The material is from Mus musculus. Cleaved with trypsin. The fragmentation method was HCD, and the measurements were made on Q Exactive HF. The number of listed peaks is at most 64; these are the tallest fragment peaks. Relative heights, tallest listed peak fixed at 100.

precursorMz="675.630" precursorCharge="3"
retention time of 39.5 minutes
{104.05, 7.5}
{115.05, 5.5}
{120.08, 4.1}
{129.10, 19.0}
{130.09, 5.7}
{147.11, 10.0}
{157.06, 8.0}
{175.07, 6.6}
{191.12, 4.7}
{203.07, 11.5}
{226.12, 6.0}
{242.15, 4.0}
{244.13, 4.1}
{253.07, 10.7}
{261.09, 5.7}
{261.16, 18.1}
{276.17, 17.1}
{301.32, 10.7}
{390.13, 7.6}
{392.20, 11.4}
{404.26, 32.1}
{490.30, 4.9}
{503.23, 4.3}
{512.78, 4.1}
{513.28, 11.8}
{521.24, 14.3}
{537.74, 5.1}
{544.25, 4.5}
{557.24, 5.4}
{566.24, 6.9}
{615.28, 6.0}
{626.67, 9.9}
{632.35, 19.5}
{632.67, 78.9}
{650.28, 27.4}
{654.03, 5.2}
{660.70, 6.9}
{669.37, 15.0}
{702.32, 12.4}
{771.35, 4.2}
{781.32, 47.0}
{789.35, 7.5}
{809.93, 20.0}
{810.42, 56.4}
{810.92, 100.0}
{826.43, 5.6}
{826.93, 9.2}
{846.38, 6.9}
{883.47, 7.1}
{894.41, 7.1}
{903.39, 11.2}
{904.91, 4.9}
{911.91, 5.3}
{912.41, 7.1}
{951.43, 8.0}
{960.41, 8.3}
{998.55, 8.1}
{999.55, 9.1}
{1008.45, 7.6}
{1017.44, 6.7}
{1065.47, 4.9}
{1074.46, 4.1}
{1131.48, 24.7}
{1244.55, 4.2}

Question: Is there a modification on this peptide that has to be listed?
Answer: No modifications to list.

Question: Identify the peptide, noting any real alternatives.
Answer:
  SDANRASSGGGGGGLMEEMNK | 0.99

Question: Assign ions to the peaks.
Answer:
imm(M): 104.05
y1-H2O: 129.10
y1-NH3: 130.09
y1: 147.11
a2: 175.07
b2: 203.07
y2-NH3: 244.13
y2: 261.16
int. MEE: 390.13
y3: 392.20
y4-H2O: 503.23
y4: 521.24
b13²⁺: 537.74
b5: 544.25
b14-H2O²⁺: 557.24
b14²⁺: 566.24
b6: 615.28
y5: 650.28
b7: 702.32
y6: 781.32
b8: 789.35
b9: 846.38
y7: 894.41
b10: 903.39
y19²⁺: 911.91
y19²⁺ M+1: 912.41
y8: 951.43
b11: 960.41
y9: 1008.45
b12: 1017.44
y10: 1065.47
b13: 1074.46
b14: 1131.48
b15: 1244.55